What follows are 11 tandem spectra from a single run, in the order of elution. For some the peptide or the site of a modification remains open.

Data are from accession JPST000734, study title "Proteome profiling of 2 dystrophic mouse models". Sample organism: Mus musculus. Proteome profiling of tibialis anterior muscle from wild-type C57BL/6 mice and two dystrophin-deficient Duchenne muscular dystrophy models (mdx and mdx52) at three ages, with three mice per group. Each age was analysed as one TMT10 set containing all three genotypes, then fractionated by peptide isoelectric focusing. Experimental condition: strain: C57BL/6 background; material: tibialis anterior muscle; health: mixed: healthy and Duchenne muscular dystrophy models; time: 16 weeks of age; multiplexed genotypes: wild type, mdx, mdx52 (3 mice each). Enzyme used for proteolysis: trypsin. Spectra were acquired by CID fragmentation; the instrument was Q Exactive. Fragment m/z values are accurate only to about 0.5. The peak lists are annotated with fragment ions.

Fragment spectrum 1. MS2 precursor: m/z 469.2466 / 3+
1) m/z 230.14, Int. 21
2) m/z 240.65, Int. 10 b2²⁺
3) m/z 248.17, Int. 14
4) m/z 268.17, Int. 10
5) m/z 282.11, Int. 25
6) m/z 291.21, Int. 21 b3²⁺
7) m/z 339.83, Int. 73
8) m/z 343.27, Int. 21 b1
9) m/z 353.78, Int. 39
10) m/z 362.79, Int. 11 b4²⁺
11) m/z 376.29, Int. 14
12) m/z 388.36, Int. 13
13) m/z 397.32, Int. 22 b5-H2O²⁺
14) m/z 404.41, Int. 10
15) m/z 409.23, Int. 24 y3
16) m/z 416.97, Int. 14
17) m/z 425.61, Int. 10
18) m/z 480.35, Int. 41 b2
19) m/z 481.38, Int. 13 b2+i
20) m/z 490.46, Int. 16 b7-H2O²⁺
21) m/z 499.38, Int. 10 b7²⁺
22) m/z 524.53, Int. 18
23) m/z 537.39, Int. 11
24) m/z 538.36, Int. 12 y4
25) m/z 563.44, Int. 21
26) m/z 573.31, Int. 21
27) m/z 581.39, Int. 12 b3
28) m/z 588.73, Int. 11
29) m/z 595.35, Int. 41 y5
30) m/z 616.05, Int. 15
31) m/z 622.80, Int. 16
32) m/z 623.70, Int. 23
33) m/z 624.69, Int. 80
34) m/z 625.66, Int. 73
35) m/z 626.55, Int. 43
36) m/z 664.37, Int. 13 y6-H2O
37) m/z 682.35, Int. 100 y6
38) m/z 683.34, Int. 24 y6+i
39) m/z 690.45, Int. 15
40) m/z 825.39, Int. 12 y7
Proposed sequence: (+229.16)-LHTE(+14.02)SGEFSR
Confidence: 90%
Precursor error: -1.5 ppm; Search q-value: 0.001; Stretches of unproven order: F8-R10

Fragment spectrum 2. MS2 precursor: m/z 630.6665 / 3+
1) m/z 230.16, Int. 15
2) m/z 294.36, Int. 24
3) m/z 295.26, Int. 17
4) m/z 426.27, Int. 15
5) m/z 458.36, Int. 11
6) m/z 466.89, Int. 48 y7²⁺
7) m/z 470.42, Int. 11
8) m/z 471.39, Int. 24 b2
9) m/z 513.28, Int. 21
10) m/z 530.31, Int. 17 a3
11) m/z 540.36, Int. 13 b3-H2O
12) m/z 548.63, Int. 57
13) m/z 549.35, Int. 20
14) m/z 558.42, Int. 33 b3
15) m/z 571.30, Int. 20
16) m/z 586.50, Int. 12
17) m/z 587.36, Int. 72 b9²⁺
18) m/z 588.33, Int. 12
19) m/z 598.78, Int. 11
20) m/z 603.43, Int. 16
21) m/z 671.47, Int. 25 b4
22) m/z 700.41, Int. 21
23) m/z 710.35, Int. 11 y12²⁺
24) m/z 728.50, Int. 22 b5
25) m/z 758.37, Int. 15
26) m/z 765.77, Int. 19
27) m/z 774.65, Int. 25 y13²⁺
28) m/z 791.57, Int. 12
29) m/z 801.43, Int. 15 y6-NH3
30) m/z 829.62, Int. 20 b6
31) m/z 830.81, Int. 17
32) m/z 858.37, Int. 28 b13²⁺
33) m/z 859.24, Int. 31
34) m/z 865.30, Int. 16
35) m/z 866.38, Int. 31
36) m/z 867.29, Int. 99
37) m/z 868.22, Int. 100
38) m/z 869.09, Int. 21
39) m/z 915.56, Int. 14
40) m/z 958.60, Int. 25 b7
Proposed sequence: (+229.16)-LQSIGTENTEE(+14.02)NRR
Confidence: 70%
Runners-up: (+229.16)-LQSIGTENTEENR(+14.02)R [15%]
Localization is not certain.

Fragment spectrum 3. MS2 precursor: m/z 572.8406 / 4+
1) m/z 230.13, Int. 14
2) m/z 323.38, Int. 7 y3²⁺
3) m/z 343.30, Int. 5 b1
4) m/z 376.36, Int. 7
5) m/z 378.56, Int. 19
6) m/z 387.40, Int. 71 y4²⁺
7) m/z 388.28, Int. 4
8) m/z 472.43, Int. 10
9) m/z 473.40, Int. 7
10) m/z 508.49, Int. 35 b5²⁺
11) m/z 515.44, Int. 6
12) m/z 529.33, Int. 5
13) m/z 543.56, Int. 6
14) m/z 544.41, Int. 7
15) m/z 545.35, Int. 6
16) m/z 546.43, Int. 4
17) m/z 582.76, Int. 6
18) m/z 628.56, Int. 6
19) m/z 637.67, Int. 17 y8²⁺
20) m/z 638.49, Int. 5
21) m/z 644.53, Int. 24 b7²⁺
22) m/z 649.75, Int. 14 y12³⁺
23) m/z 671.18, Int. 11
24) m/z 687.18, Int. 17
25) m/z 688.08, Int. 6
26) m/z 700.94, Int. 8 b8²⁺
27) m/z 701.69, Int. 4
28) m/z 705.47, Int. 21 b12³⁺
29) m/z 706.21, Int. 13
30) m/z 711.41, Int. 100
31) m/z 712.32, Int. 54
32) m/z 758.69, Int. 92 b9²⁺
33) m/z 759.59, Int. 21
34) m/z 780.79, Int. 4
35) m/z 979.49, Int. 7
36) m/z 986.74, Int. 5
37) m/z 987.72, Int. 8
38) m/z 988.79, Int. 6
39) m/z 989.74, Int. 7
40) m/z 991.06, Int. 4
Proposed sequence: (+229.16)-IAEK(+229.16)DEE(+14.02)IDQLK(+229.16)R
Confidence: 40%
Runners-up: (+229.16)-IAEK(+229.16)DE(+14.02)EIDQLK(+229.16)R [40%]
Localization is not certain.

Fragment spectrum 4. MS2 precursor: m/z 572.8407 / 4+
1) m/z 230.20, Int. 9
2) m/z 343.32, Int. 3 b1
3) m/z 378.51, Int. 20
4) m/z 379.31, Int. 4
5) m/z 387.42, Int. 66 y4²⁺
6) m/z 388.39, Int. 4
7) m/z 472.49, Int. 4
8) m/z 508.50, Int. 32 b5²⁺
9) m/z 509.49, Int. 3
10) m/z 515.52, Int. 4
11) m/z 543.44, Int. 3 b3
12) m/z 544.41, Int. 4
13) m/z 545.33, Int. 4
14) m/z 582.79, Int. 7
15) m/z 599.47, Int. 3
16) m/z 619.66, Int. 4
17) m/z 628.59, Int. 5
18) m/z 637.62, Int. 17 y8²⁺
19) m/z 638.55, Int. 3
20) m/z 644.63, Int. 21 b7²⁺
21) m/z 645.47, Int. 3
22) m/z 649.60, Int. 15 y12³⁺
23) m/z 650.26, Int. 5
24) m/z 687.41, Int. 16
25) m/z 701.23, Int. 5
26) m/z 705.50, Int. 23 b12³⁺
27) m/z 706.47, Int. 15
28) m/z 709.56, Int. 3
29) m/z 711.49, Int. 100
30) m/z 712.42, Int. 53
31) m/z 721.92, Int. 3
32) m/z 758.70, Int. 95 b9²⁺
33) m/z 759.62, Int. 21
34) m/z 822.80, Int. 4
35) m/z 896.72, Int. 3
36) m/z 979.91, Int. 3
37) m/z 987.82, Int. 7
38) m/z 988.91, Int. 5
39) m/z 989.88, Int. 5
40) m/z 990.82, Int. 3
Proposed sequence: (+229.16)-IAEK(+229.16)DE(+14.02)EIDQLK(+229.16)R
Confidence: 40%
Runners-up: (+229.16)-IAEK(+229.16)DEE(+14.02)IDQLK(+229.16)R [40%]
Localization is not certain.

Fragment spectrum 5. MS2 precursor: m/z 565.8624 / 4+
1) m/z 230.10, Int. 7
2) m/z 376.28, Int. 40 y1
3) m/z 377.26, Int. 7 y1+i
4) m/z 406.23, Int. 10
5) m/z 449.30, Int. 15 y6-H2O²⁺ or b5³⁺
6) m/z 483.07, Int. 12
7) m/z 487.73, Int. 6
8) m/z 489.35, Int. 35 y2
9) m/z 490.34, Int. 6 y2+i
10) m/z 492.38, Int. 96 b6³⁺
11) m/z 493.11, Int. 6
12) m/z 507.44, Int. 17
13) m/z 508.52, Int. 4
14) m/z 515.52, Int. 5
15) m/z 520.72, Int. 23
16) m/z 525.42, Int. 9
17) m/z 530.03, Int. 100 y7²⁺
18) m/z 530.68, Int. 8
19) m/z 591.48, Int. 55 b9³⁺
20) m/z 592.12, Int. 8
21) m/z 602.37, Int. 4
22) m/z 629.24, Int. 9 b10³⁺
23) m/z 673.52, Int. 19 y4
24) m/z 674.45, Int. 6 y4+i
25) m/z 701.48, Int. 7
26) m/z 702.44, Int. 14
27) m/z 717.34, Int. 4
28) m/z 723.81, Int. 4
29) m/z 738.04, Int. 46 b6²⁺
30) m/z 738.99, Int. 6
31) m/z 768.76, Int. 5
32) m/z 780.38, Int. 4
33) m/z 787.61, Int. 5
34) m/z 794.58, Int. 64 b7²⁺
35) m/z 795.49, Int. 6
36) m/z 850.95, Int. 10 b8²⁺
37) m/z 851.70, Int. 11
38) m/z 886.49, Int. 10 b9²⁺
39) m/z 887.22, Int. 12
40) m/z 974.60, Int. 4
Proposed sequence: (+229.16)-K(+229.16)K(+229.16)EEE(+14.02)ELIALK(+229.16)
Confidence: 30%
Runners-up: (+229.16)-K(+229.16)K(+229.16)EEEE(+14.02)LIALK(+229.16) [30%]; (+229.16)-K(+229.16)K(+229.16)E(+14.02)EEELIALK(+229.16) [15%]; (+229.16)-K(+229.16)K(+229.16)EE(+14.02)EELIALK(+229.16) [15%]
Localization is not certain.

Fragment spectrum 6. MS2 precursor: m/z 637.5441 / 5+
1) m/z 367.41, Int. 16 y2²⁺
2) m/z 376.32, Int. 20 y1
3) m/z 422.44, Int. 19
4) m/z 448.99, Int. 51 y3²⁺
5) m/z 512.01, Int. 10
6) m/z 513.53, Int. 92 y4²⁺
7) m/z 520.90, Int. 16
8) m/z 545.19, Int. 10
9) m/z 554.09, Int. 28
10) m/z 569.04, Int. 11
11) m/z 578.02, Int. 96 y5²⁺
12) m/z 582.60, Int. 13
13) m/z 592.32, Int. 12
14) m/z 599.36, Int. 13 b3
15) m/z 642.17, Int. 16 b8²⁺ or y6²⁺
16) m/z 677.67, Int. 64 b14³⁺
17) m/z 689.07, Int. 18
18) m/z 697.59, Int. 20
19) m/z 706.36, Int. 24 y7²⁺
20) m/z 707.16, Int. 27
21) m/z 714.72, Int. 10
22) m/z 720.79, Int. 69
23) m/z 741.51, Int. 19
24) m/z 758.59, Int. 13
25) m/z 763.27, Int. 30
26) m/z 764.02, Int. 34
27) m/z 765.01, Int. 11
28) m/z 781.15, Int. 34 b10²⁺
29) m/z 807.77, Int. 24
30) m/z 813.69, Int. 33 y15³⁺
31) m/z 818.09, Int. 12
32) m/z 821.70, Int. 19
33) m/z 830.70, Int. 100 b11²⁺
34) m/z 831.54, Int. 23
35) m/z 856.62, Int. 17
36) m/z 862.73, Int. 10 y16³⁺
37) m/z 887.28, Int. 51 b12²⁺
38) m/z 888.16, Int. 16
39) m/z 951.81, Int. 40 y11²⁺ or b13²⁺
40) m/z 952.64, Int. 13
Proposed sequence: (+229.16)-LQQFFN(+0.98)HHMFVLEQEEYK(+229.16)K(+229.16)
Confidence: 75%
Runners-up: (+229.16)-LQQ(+0.98)FFNHHMFVLEQEEYK(+229.16)K(+229.16) [5%]; (+229.16)-LQ(+0.98)QFFNHHMFVLEQEEYK(+229.16)K(+229.16) [5%]
Localization is not certain.

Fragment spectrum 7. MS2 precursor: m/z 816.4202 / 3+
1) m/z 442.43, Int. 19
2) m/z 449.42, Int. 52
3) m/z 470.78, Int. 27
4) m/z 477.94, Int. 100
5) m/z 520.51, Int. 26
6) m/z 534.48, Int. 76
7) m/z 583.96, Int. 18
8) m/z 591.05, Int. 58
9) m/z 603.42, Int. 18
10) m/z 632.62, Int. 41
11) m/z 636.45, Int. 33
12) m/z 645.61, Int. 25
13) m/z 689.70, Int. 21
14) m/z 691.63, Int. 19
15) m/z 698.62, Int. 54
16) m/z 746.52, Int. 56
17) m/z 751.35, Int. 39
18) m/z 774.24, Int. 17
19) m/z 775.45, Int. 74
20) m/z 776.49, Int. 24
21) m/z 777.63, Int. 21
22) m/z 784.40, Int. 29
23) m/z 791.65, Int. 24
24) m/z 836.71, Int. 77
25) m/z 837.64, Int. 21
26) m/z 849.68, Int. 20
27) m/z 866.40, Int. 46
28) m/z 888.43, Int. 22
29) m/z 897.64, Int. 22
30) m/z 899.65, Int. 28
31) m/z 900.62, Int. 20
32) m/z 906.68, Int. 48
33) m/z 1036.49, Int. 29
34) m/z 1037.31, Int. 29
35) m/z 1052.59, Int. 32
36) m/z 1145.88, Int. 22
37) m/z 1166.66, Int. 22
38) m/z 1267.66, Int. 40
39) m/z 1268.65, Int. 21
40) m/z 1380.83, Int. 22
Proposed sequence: no confident match

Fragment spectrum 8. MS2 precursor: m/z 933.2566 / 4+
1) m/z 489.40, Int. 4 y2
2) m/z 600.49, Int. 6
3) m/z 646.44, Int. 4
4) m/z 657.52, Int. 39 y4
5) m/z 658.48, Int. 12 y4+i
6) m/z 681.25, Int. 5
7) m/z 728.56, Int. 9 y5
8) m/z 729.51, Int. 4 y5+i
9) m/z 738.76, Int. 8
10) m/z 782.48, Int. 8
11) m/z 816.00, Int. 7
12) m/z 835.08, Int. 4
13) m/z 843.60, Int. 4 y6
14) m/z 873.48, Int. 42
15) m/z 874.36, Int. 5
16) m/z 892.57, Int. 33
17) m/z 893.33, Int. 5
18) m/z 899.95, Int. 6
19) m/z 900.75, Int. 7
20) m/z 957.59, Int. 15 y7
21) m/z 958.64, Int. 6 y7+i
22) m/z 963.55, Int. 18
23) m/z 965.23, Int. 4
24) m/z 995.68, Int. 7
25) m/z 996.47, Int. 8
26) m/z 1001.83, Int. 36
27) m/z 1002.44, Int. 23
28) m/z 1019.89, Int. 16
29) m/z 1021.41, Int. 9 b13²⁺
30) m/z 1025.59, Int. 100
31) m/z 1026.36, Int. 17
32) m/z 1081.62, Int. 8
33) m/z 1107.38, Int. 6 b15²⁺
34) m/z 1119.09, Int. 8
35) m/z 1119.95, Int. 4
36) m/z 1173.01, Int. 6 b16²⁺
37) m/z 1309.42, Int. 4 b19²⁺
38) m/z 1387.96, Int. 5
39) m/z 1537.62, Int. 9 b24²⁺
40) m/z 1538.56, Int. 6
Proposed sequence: (+229.16)-SK(+229.16)IVEYLQSYDE(+14.02)ITAMTGDGVNDAPALK(+229.16)
Confidence: 15%
Runners-up: (+229.16)-SK(+229.16)IVEYLQSYD(+14.02)EITAMTGDGVNDAPALK(+229.16) [10%]; (+229.16)-SK(+229.16)IVE(+14.02)YLQSYDEITAMTGDGVNDAPALK(+229.16) [5%]
Localization is not certain.

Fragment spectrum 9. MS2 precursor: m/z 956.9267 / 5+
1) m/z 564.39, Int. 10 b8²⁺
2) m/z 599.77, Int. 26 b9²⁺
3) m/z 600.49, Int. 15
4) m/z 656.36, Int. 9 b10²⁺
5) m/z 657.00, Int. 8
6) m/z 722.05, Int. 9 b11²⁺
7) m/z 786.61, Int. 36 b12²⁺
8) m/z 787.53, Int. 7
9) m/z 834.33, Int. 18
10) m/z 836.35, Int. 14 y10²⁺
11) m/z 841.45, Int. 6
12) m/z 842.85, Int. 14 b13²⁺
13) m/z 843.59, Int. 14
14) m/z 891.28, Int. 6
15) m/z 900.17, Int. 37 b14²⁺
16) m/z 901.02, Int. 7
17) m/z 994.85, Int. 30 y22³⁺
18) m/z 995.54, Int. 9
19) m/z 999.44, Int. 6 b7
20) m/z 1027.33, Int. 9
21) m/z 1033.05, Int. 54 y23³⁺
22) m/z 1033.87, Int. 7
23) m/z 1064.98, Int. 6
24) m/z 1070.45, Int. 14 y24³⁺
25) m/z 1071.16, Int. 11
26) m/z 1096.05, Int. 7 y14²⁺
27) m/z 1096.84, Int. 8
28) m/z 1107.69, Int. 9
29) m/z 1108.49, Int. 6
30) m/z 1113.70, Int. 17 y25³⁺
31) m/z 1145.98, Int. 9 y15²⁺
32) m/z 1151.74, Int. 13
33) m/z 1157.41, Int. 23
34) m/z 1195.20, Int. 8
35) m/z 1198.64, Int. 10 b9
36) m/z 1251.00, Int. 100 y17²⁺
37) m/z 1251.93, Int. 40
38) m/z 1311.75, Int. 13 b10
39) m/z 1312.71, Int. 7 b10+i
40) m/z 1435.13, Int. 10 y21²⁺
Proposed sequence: (+229.16)-HLEGMSDQAIMELNLPTGIPIVYELDQNLK(+229.16)PTK(+229.16)PMR as its M+1 isotope
Confidence: 70%
Runners-up: (+229.16)-HLEGMSDQAIMELNLPTGIPIVYELDQN(+0.98)LK(+229.16)PTK(+229.16)PMR [5%]; (+229.16)-HLEGMSDQAIMELN(+0.98)LPTGIPIVYELDQNLK(+229.16)PTK(+229.16)PMR [5%]

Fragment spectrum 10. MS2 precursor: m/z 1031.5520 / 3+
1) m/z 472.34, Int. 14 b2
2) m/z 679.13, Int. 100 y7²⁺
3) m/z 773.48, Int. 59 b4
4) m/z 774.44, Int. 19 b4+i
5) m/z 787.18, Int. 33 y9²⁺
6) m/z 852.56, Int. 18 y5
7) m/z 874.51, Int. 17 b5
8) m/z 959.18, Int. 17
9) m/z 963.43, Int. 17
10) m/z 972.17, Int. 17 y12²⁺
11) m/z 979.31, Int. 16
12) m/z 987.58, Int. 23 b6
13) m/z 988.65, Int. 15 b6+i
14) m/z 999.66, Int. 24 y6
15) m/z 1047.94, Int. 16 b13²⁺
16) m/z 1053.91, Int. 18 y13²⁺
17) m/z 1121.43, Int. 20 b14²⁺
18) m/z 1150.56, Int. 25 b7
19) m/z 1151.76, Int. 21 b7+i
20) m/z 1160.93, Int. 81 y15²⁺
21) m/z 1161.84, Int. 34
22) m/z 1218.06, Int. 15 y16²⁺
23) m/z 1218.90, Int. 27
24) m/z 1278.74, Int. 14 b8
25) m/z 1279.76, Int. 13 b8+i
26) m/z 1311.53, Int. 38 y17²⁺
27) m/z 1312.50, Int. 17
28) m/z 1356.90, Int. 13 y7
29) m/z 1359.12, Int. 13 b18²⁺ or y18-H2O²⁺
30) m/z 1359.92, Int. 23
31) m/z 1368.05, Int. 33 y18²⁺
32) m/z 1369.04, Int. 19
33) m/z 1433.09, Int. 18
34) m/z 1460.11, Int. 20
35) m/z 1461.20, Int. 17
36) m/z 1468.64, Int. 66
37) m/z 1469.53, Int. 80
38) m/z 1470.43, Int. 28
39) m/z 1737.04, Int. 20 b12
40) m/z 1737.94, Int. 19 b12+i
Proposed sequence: (+229.16)-ELWDTLYQLETDK(+229.16)FE(+14.02)FGEK(+229.16)
Confidence: 45%
Runners-up: (+229.16)-ELWDTLYQLETDK(+229.16)FEFGE(+14.02)K(+229.16) [45%]
Localization is not certain.

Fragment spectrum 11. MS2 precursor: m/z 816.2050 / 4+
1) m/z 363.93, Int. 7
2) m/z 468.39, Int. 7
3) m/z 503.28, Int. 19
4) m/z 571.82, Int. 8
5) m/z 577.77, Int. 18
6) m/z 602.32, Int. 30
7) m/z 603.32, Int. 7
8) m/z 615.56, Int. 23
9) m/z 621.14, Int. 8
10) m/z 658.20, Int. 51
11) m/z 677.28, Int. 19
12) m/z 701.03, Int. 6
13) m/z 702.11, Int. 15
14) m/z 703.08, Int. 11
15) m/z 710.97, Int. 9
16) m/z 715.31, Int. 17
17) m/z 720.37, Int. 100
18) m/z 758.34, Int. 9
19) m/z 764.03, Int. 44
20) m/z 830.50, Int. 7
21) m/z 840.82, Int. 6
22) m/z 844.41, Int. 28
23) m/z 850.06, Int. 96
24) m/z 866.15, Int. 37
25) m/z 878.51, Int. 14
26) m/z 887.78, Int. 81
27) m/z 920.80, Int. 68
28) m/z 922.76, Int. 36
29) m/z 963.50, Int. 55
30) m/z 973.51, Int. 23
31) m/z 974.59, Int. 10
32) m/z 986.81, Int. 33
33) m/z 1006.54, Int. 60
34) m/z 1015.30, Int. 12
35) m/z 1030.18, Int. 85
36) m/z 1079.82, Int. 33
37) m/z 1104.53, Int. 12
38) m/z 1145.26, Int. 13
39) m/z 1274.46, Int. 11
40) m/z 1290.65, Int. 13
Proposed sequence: no reliable match